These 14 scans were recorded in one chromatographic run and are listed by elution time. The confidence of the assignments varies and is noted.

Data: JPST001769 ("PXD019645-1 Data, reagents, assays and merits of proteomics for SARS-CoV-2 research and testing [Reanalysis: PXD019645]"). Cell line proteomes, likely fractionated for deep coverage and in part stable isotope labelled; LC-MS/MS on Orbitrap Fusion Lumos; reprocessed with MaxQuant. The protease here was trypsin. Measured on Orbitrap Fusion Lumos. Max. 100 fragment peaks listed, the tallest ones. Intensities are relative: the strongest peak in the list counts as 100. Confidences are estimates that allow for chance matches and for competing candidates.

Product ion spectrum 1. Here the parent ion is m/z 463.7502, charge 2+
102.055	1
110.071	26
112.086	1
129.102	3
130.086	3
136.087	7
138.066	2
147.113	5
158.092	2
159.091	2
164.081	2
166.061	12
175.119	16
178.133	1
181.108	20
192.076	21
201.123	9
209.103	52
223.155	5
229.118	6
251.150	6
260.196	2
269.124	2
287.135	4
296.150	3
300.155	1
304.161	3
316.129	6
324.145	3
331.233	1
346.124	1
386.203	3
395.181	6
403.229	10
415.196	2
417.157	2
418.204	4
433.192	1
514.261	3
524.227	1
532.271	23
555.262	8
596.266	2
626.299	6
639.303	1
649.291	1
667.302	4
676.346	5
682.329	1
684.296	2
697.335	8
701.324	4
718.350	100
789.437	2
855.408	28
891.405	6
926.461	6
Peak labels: 147.11 -> y1 +K; 260.20 -> y2 +L; 331.23 -> y3 +A; 676.35 -> y6 +TED; 789.44 -> y7 +L; 251.15 -> b2 +HL; 596.27 -> b5 +TED; 667.30 -> b6 +A; 129.10 -> y1-H2O; 130.09 -> y1-NH3; 649.29 -> b6-H2O; 223.16 -> a2; 639.30 -> a6; 102.06 -> Imm-E; 110.07 -> Imm-H
Best candidate: HLTEDALK
Confidence in the match: 90%
Elemental formula: C40H67N11O14 | Theoretical neutral mass: 925.4869 Da | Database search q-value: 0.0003 | Measured neutral mass: 925.486 Da

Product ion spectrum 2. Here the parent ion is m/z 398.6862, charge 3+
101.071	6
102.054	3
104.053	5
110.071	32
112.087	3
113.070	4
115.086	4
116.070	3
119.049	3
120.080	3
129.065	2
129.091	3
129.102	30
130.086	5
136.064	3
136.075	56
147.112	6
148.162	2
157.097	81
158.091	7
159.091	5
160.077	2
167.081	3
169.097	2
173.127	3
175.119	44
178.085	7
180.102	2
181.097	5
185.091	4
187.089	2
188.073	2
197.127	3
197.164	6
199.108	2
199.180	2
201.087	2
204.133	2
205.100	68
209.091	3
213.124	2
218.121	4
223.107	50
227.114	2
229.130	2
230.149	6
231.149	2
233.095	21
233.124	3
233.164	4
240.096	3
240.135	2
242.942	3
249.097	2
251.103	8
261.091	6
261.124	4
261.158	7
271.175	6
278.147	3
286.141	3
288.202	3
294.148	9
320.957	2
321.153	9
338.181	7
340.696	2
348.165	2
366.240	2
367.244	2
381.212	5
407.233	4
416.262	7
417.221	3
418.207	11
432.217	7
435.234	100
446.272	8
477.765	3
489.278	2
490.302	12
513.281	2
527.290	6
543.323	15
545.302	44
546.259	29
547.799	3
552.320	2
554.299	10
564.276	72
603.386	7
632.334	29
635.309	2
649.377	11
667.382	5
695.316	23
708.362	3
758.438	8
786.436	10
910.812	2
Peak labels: nothing assigned
Best candidate: no confident match
Measured neutral mass: 1193.037 Da

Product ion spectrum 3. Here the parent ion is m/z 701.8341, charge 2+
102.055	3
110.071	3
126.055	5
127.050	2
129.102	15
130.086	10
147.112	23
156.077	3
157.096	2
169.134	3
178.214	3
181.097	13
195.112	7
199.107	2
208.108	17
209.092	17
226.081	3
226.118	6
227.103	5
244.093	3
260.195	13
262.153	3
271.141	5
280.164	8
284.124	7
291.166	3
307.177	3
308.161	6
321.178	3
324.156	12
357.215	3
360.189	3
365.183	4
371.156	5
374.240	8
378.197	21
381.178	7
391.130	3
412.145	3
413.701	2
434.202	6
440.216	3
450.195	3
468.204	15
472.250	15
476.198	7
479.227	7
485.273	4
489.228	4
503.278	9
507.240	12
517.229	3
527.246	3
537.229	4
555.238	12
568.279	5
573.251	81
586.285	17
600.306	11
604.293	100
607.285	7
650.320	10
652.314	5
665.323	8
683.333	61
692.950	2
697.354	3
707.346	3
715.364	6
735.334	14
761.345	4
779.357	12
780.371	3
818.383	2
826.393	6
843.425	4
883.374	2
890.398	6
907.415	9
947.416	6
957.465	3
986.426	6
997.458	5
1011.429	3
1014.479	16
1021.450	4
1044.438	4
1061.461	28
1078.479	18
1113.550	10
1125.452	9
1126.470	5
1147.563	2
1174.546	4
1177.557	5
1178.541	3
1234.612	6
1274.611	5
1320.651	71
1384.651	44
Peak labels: 147.11 -> y1 +K; 260.20 -> y2 +L; 374.24 -> y3 +N; 503.28 -> y4 +E; 650.32 -> y5 +M[+15.9949]; 779.36 -> y6 +E; 907.42 -> y7 +Q; 1021.45 -> y8 +N; 1078.48 -> y9 +G; 1177.56 -> y10 +V; 1274.61 -> y11 +P; 226.12 -> b2 +QP; 129.10 -> y1-H2O; 130.09 -> y1-NH3; 357.22 -> y3-NH3; 485.27 -> y4-H2O; 715.36 -> y6-CH4SO; 761.35 -> y6-H2O; 381.18 -> y6-H2O 2+; 890.40 -> y7-NH3; 957.47 -> y8-CH4SO; 1014.48 -> y9-CH4SO; 1061.46 -> y9-NH3; 1113.55 -> y10-CH4SO; 208.11 -> b2-H2O; 209.09 -> b2-NH3; 307.18 -> b3-H2O; 308.16 -> b3-NH3; 365.18 -> b4-NH3; 479.23 -> b5-NH3; 607.29 -> b6-NH3; 735.33 -> b7-H2O; 883.37 -> b8-NH3; 1011.43 -> b9-H2O; 1125.45 -> b10-H2O; 271.14 -> internal VGN; 391.13 -> internal M[+15.9949]EN; 102.06 -> Imm-E
Best candidate: QPVGNQEM[+15.9949]ENLK
Confidence in the match: 99%
Elemental formula: C57H95N17O22S | Theoretical neutral mass: 1401.6558 Da | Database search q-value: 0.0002 | Measured neutral mass: 1401.654 Da

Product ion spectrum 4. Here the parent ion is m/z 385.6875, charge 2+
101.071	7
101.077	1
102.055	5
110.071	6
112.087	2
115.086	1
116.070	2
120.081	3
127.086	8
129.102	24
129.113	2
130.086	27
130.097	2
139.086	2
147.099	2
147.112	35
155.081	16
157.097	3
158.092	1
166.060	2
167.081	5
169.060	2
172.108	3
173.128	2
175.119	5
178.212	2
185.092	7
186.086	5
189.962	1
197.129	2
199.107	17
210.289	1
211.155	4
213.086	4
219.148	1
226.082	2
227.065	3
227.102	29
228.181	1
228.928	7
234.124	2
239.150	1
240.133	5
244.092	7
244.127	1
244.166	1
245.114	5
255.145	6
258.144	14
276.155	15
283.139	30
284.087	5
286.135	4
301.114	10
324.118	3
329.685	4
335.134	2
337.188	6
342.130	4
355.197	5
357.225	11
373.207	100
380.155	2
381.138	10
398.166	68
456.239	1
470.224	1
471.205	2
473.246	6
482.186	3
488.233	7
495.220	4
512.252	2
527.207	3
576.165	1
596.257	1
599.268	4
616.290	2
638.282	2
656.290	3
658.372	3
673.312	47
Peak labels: 147.11 -> y1 +K; 276.16 -> y2 +E; 373.21 -> y3 +P; 301.11 -> b3 +DNA; 398.17 -> b4 +P; 495.22 -> b5 +P; 129.10 -> y1-H2O; 130.09 -> y1-NH3; 258.14 -> y2-H2O; 355.20 -> y3-H2O; 284.09 -> b3-NH3; 380.16 -> b4-H2O; 381.14 -> b4-NH3; 158.09 -> internal NA-CO; 186.09 -> internal NA; 199.11 -> internal PE-CO; 227.10 -> internal PE; 283.14 -> internal NAP; 102.06 -> Imm-E
Best candidate: DNAPPEK
Confidence in the match: 55%
Measured neutral mass: 769.360 Da

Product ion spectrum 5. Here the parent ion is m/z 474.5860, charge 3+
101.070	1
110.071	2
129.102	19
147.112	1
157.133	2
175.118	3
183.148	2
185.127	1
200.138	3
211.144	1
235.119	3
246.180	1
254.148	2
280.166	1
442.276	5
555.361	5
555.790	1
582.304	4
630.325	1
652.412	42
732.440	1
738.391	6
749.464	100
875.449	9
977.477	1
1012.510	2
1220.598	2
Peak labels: 175.12 -> y1 +R; 582.30 -> y4 +PYF; 738.39 -> y6 +GV; 875.45 -> y7 +H; 1012.51 -> y8 +H; 185.13 -> b2 +IA; 1220.60 -> y10-NH3; 157.13 -> a2; 101.07 -> Imm-Q; 110.07 -> Imm-H
Best candidate: IAQPHHGVPYFR
Confidence in the match: 90%
Elemental formula: C67H96N20O15 | Theoretical neutral mass: 1420.7364 Da | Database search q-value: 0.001 | Measured neutral mass: 1420.736 Da

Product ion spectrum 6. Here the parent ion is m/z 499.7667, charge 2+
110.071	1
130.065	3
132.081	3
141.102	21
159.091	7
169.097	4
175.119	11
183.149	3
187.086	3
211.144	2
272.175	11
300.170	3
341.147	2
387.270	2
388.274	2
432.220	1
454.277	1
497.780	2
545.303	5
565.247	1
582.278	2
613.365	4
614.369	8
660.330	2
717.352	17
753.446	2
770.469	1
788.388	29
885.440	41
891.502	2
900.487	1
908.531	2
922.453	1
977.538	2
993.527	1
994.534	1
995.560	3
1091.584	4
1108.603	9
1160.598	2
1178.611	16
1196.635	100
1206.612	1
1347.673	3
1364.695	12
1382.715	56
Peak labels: 175.12 -> y1 +R; 432.22 -> y3 +QE; 545.30 -> y4 +L; 660.33 -> y5 +D; 717.35 -> y6 +G; 788.39 -> y7 +A; 885.44 -> y8 +P; 211.14 -> b2 +LP; 183.15 -> a2; 341.15 -> internal PAGD
Best candidate: LPAGDLQER
Confidence in the match: 99%
Elemental formula: C42H71N13O15 | Theoretical neutral mass: 997.5193 Da | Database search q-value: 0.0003 | Measured neutral mass: 997.519 Da

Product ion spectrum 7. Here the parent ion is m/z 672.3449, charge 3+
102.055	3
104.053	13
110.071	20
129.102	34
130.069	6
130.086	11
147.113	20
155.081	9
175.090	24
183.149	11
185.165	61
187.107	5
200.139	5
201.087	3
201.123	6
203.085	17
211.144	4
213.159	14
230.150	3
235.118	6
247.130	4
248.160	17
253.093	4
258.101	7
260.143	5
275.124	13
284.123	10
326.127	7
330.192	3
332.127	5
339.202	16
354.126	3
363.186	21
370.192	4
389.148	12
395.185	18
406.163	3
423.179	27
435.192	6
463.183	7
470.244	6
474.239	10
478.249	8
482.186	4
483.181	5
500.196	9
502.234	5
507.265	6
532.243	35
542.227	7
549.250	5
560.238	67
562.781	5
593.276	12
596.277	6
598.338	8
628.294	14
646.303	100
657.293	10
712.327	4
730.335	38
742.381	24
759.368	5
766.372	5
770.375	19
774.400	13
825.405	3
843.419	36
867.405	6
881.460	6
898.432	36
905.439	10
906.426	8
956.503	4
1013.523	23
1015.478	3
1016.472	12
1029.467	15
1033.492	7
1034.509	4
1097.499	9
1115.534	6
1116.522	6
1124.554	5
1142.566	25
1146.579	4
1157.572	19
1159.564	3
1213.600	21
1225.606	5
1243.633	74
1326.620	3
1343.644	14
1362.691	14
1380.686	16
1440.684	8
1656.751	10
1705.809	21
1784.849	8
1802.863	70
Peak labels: 147.11 -> y1 +K; 363.19 -> y3 +SE; 549.25 -> y5 +AD; 646.30 -> y6 +P; 774.40 -> y7 +K; 905.44 -> y8 +M; 1033.49 -> y9 +Q; 1146.58 -> y10 +I; 1243.63 -> y11 +P; 1380.69 -> y12 +H; 1705.81 -> y15 +GMH; 1802.86 -> y16 +P; 213.16 -> b2 +VL; 129.10 -> y1-H2O; 130.09 -> y1-NH3; 130.07 -> y2-NH3 2+; 628.29 -> y6-H2O; 1015.48 -> y9-H2O; 1016.47 -> y9-NH3; 1362.69 -> y12-H2O; 1784.85 -> y16-H2O; 185.17 -> a2; 284.12 -> internal PAD; 326.13 -> internal GMH; 339.20 -> internal PIQ; 406.16 -> internal MHH; 423.18 -> internal PGMH; 463.18 -> internal GMHH; 470.24 -> internal PIQM; 500.20 -> internal PADSE; 560.24 -> internal PGMHH; 598.34 -> internal PIQMK; 657.29 -> internal PGMHHP; 102.06 -> Imm-E; 104.05 -> Imm-M; 110.07 -> Imm-H
Best candidate: VLPGMHHPIQMKPADSEK
Confidence in the match: 99%
Elemental formula: C88H143N25O25S2 | Theoretical neutral mass: 2014.0128 Da | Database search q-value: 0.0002 | Measured neutral mass: 2014.013 Da

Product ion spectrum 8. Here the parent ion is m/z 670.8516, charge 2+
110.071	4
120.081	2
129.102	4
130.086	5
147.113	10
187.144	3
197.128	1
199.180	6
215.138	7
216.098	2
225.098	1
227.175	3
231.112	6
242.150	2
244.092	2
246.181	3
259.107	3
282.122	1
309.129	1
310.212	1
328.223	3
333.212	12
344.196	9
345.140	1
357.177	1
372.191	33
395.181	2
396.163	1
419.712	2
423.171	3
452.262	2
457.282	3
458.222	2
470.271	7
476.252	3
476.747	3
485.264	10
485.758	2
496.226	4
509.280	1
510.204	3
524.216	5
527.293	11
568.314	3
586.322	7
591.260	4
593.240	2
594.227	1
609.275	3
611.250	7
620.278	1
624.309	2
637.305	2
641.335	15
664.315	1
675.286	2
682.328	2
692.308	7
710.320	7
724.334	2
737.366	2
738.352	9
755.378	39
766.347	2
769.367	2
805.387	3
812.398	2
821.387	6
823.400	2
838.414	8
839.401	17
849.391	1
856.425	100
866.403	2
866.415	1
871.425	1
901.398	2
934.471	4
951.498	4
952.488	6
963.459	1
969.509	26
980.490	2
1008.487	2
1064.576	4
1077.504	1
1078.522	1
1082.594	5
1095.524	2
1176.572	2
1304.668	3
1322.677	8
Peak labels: 147.11 -> y1 +K; 246.18 -> y2 +V; 333.21 -> y3 +S; 470.27 -> y4 +H; 527.29 -> y5 +G; 641.34 -> y6 +N; 755.38 -> y7 +N; 856.43 -> y8 +T; 969.51 -> y9 +L; 485.26 -> y9 2+; 1082.59 -> y10 +L; 259.11 -> b2 +[-17.0265]-QF; 372.19 -> b3 +L; 586.32 -> b5 +LT; 871.43 -> b8 +NNG; 1008.49 -> b9 +H; 1095.52 -> b10 +S; 129.10 -> y1-H2O; 130.09 -> y1-NH3; 452.26 -> y4-H2O; 509.28 -> y5-H2O; 624.31 -> y6-NH3; 737.37 -> y7-H2O; 738.35 -> y7-NH3; 838.41 -> y8-H2O; 839.40 -> y8-NH3; 419.71 -> y8-H2O 2+; 951.50 -> y9-H2O; 952.49 -> y9-NH3; 476.25 -> y9-H2O 2+; 476.75 -> y9-NH3 2+; 1064.58 -> y10-H2O; 568.31 -> b5-H2O; 1077.50 -> b10-H2O; 1176.57 -> b11-H2O; 231.11 -> a2; 344.20 -> a3; 980.49 -> a9; 187.14 -> internal LT-CO; 197.13 -> internal LT-H2O; 199.18 -> internal LL-CO; 215.14 -> internal LT; 216.10 -> internal TN; 225.10 -> internal HS; 227.18 -> internal LL; 282.12 -> internal GHS; 309.13 -> internal NGH; 310.21 -> internal LLT-H2O; 328.22 -> internal LLT; 396.16 -> internal NGHS; 423.17 -> internal NNGH; 110.07 -> Imm-H; 120.08 -> Imm-F
Best candidate: [-17.0265]-QFLLTNNGHSVK
Confidence in the match: 99%
Elemental formula: C60H93N17O18 | Theoretical neutral mass: 1339.6884 Da | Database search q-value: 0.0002 | Measured neutral mass: 1339.689 Da

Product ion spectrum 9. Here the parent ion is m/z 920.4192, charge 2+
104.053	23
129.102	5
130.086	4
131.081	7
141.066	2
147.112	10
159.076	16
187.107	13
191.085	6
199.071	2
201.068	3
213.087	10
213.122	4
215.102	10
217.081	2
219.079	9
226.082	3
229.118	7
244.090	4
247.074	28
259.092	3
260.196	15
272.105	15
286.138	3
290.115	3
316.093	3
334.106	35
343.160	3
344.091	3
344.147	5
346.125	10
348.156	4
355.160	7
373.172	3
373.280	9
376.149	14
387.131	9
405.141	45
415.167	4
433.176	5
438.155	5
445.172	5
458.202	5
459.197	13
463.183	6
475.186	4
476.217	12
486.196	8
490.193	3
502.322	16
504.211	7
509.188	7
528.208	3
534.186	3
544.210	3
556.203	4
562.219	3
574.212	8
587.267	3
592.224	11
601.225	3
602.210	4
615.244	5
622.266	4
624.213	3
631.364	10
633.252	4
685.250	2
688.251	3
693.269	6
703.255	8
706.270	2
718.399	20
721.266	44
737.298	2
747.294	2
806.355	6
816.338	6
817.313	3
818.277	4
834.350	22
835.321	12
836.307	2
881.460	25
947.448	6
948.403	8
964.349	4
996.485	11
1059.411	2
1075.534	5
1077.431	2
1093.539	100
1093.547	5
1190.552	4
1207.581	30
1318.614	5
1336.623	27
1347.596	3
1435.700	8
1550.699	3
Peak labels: 147.11 -> y1 +K; 260.20 -> y2 +L; 373.28 -> y3 +I; 502.32 -> y4 +E; 631.36 -> y5 +E; 718.40 -> y6 +S; 881.46 -> y7 +Y; 996.49 -> y8 +D; 1093.54 -> y9 +P; 1207.58 -> y10 +N; 1336.62 -> y11 +E; 1435.70 -> y12 +V; 159.08 -> b2 +AS; 290.12 -> b3 +M; 405.14 -> b4 +D; 504.21 -> b5 +V; 633.25 -> b6 +E; 747.29 -> b7 +N; 129.10 -> y1-H2O; 130.09 -> y1-NH3; 1075.53 -> y9-H2O; 1190.55 -> y10-NH3; 1318.61 -> y11-H2O; 141.07 -> b2-H2O; 272.11 -> b3-H2O; 387.13 -> b4-H2O; 486.20 -> b5-H2O; 615.24 -> b6-H2O; 131.08 -> a2; 476.22 -> a5; 187.11 -> internal DV-CO; 191.09 -> internal SM-CO; 199.07 -> internal SE-H2O; 201.07 -> internal SM-H2O; 213.09 -> internal PD; 215.10 -> internal DV; 217.08 -> internal SE; 219.08 -> internal SM; 226.08 -> internal EN-H2O; 229.12 -> internal VE; 244.09 -> internal EN; 247.07 -> internal MD; 259.09 -> internal EE; 316.09 -> internal SMD-H2O; 334.11 -> internal SMD; 343.16 -> internal VEN; 344.15 -> internal DVE; 346.13 -> internal SEE; 376.15 -> internal PDY; 433.18 -> internal SMDV; 463.18 -> internal PDYS; 475.19 -> internal MDVE; 490.19 -> internal NPDY; 509.19 -> internal YSEE; 592.22 -> internal PDYSE; 721.27 -> internal PDYSEE; 104.05 -> Imm-M
Best candidate: ASMDVENPDYSEEILK
Confidence in the match: 99%
Elemental formula: C78H122N18O31S | Theoretical neutral mass: 1838.8244 Da | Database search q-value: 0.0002 | Measured neutral mass: 1838.824 Da

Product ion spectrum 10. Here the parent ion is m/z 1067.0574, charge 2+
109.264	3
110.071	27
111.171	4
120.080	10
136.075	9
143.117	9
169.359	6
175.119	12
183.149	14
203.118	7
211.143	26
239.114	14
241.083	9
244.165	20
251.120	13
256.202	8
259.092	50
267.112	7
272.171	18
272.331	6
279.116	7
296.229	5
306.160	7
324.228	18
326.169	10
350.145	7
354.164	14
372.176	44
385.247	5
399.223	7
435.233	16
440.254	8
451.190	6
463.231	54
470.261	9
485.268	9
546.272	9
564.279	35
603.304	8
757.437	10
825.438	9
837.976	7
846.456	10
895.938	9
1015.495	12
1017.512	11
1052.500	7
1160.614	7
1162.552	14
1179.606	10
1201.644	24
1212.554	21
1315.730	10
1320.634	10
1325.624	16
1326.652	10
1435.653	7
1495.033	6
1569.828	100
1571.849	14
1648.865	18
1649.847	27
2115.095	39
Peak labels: 244.17 -> y2 +PK; 470.26 -> y4 +PE; 1052.50 -> y9; 1212.55 -> y10 +C[+57.0215]; 1325.62 -> y11 +L; 1648.87 -> y14 +PLI; 259.09 -> b2 +EE; 372.18 -> b3 +L; 485.27 -> b4 +I; 241.08 -> b2-H2O; 354.16 -> b3-H2O; 324.23 -> internal LIP; 110.07 -> Imm-H
Best candidate: EELIPLILC[+57.0215]TAC[+57.0215]LHPEPK
Confidence in the match: 90%
Elemental formula: C95H157N23O28S2 | Theoretical neutral mass: 2132.1010 Da | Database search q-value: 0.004 | Measured neutral mass: 2132.100 Da

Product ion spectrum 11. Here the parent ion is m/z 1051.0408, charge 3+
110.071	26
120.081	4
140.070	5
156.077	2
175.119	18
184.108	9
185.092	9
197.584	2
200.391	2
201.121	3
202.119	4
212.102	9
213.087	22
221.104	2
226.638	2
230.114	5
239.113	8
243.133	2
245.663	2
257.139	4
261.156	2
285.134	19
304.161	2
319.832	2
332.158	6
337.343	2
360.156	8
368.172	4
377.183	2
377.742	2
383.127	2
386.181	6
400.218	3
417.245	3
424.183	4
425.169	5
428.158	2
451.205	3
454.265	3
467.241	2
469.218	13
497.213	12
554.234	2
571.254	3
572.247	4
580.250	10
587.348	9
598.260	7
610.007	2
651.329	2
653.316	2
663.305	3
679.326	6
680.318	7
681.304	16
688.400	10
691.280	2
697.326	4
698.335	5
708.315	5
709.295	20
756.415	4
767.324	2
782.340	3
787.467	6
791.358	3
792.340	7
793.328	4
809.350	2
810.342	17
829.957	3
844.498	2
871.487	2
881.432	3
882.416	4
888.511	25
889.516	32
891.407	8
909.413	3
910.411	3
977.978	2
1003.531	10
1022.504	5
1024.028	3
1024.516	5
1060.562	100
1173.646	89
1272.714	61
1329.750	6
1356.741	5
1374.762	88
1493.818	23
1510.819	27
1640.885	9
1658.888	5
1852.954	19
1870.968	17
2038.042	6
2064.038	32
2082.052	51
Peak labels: nothing assigned
Best candidate: no reliable match
Measured neutral mass: 3150.101 Da

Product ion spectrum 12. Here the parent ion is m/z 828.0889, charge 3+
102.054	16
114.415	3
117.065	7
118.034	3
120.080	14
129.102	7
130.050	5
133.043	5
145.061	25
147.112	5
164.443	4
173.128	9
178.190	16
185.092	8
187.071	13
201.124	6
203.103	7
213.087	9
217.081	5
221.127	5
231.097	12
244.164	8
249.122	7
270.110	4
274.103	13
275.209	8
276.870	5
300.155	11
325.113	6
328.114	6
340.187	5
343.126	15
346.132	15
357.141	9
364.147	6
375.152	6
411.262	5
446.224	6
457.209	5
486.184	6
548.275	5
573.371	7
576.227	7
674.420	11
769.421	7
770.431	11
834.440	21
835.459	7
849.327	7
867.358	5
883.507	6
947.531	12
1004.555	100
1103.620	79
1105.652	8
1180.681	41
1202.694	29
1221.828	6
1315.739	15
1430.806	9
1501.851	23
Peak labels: nothing assigned
Best candidate: unidentified
Measured neutral mass: 2481.245 Da

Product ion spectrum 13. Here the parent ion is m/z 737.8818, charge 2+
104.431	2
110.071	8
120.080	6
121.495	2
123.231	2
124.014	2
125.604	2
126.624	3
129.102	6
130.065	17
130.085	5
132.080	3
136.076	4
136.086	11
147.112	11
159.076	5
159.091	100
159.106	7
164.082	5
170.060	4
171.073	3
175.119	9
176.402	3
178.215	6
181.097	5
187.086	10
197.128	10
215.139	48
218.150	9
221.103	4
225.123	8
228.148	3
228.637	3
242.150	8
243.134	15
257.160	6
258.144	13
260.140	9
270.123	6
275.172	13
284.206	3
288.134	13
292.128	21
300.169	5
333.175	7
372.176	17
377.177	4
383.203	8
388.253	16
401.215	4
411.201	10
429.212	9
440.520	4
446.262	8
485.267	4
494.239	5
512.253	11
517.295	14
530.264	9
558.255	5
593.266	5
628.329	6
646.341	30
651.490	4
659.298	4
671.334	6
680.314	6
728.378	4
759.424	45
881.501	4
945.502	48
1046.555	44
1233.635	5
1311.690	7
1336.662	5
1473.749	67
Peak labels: 147.11 -> y1 +K; 275.17 -> y2 +Q; 388.25 -> y3 +L; 517.30 -> y4 +E; 646.34 -> y5 +E; 759.42 -> y6 +L; 945.50 -> y7 +W; 1046.56 -> y8 +T; 243.13 -> b2 +EL; 429.21 -> b3 +W; 530.26 -> b4 +T; 129.10 -> y1-H2O; 130.09 -> y1-NH3; 257.16 -> y2-H2O; 258.14 -> y2-NH3; 628.33 -> y5-H2O; 225.12 -> b2-H2O; 411.20 -> b3-H2O; 512.25 -> b4-H2O; 215.14 -> a2; 401.22 -> a3; 242.15 -> internal LQ; 260.14 -> internal WT-CO; 270.12 -> internal WT-H2O; 288.13 -> internal WT; 300.17 -> internal LW; 372.18 -> internal LEE; 558.26 -> internal WLEE; 159.09 -> Imm-W
Best candidate: ELWTWLEELQK
Confidence in the match: 99%
Elemental formula: C70H103N15O20 | Theoretical neutral mass: 1473.7504 Da | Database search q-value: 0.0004 | Measured neutral mass: 1473.749 Da

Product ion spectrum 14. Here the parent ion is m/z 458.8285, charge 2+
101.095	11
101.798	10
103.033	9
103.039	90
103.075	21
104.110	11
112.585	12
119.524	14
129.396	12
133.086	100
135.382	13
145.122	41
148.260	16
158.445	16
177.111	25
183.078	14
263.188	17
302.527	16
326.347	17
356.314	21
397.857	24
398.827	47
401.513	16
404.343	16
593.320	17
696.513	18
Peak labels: nothing assigned
Best candidate: unknown
Measured neutral mass: 915.642 Da